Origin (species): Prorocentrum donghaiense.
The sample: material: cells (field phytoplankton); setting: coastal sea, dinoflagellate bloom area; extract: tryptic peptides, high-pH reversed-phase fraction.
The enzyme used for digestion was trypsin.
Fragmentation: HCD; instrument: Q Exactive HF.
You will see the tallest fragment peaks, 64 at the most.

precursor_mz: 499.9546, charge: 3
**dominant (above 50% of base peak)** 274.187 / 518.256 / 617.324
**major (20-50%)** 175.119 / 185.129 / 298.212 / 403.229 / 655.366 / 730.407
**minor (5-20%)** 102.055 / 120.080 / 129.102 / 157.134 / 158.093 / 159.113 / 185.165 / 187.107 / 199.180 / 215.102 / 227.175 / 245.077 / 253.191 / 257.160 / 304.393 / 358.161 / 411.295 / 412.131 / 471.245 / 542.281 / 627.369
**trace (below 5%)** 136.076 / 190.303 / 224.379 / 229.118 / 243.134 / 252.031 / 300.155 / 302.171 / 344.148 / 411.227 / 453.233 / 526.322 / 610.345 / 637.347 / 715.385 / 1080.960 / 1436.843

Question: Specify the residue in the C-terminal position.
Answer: Arginine, written R.

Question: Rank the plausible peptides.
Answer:
* IALLEDLIVDEVR (confident, 99%)

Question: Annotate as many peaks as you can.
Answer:
y(1) 175.119
y(2) 274.187
y(3) 403.229
y(4) 518.256
y(5) 617.324
y(6) 730.407
b(2) 185.129
b(3) 298.212
b(4) 411.295
b(6) 655.366
y(1)-NH3 158.093
y(2)-NH3 257.160
y(8)-NH3^2+ 471.245
a(2) 157.134
a(6) 627.369
internal VD-CO 187.107
internal LL-CO 199.180
internal VD 215.102
internal LL 227.175
internal DL 229.118
internal LE 243.134
internal ED 245.077
internal VDE 344.148
internal LED 358.161
imm E 102.055

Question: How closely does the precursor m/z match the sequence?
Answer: Theoretical m/z = 499.9556, thus error = -2.0 ppm.

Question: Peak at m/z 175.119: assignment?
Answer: m/z: 175.119 | Ion: y(1) | Description: the last residue (R), charge 1+

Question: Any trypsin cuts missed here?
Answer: No site was missed.